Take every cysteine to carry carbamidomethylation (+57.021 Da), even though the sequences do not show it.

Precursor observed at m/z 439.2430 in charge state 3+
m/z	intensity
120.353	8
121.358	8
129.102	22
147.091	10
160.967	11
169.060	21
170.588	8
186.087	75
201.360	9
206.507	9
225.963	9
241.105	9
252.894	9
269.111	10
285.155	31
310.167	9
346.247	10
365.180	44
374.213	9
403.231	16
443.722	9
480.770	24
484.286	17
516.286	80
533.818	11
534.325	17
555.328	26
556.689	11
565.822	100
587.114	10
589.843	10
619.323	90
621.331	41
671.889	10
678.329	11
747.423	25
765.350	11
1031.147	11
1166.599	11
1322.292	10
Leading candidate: GQVANVKPSLM(+15.99)R (90%)
Modifications: oxidation on M11
Theoretical neutral mass: 1314.7078 Da
Share of listed intensity explained: 63%
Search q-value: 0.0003
Source protein: Large ribosomal subunit protein bL9m (MRPL50, P53724)
Residues: 35-46
Measured neutral mass: 1314.707 Da
Order not shown by the fragments: G1-Q2, N5-V6, P8-R12
Explained peaks: y5 619.32 | y5++ 310.17 | y6 747.42 | y6++ 374.21 | y8++ 480.77 | y9++ 516.29 | y10++ 565.82 | b2 186.09 | b3 285.16 | y5-CH4SO 555.33 | y9-CH4SO++ 484.29 | y11-NH3++ 621.33 | b2-NH3 169.06

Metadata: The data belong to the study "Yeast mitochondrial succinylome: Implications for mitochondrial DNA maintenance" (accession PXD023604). Species sampled: Saccharomyces cerevisiae. Conditions of this sample: material: mitochondria (mitoplasts); genotype: wild type; extract: anti-succinyllysine enrichment. Proteins were proteolysed with trypsin. Run on LTQ Orbitrap Elite, fragmented with HCD.